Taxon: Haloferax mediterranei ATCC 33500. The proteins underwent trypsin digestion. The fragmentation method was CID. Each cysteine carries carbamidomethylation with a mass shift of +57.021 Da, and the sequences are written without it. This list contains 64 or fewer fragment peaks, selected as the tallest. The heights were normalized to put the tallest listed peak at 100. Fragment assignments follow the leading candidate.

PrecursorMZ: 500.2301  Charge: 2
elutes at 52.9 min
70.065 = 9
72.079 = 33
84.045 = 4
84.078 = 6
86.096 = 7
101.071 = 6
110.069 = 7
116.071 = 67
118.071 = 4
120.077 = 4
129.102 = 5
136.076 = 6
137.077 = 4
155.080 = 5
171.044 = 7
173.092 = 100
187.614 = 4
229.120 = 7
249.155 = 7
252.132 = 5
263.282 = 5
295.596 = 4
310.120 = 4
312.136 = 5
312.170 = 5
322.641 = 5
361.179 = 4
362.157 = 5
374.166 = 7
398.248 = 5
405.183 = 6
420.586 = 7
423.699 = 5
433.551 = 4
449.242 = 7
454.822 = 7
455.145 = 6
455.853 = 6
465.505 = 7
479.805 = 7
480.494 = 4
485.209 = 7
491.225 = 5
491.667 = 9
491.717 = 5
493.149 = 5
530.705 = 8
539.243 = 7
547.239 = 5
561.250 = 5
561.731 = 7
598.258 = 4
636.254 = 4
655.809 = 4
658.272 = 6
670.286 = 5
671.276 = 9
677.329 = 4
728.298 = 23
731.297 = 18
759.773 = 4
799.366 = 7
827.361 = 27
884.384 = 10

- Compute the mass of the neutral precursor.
  It comes to 998.446 Da, via (m/z − 1.00728) × 2.

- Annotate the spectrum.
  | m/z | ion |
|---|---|
| 116.071 | y1 +P |
| 173.092 | y2 +G |
| 671.276 | b6 |
| 728.298 | b7 +G |
| 827.361 | b8 +V |
| 884.384 | b9 +G |
| 155.080 | y2-H2O |
| 405.183 | b8-H2O(2+) |
| 491.225 | precursor-H2O(2+) |
| 491.717 | precursor-NH3(2+) |
| 70.065 | P immonium |
| 72.079 | V immonium |
| 110.069 | H immonium |

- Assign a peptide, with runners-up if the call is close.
  1. GHDDVFGVGP (0.98)

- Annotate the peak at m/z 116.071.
  The signal at m/z 116.071 is annotated y1: the last residue (P), charge 1+.